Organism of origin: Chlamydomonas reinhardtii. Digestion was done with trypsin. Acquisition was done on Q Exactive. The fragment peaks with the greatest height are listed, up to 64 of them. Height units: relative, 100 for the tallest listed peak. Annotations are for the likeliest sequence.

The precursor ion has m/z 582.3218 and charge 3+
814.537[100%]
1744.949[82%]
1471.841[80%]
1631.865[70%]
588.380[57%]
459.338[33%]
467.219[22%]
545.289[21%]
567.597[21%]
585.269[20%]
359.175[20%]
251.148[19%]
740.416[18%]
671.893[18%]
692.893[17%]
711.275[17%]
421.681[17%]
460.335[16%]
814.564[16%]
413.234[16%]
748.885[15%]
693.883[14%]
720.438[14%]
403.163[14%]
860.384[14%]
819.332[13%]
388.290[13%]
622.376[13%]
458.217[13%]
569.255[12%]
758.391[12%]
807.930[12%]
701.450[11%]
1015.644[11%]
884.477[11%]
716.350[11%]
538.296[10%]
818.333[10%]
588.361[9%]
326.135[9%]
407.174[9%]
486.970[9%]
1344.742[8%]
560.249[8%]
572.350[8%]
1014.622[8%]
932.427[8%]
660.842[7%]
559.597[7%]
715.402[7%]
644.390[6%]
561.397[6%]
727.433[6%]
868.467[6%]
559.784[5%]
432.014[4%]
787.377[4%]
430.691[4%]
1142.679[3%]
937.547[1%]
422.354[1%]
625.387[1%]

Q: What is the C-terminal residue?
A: Lysine, K.

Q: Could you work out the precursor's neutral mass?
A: First m/z − 1.00728, then × 3: 1743.944 Da.

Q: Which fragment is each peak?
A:
388.290	y3 +IKK
459.338	y4 +A
588.380	y5 +E
701.450	y6 +L
814.537	y7 +L
1014.622	y9 +EA
1142.679	y10 +Q
622.376	y11^2 +T
671.893	y12^2 +V
1471.841	y13 +E
1631.865	y14 +C[+57.0215]
403.163	b3 +LC[+57.0215]E
860.384	b7
807.930	y14-NH3^2
585.269	b5-H2O
1744.949	precursor

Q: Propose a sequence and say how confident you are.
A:
- LC[+57.0215]EVTQEALLEAIKK (confident, 99%)

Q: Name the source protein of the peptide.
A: Methionine aminopeptidase (CHLRE_05g237000v5, A8J8C1), residues 210 to 224.

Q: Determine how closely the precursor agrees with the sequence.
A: theoretical_mz=582.3220; error=-0.3 ppm.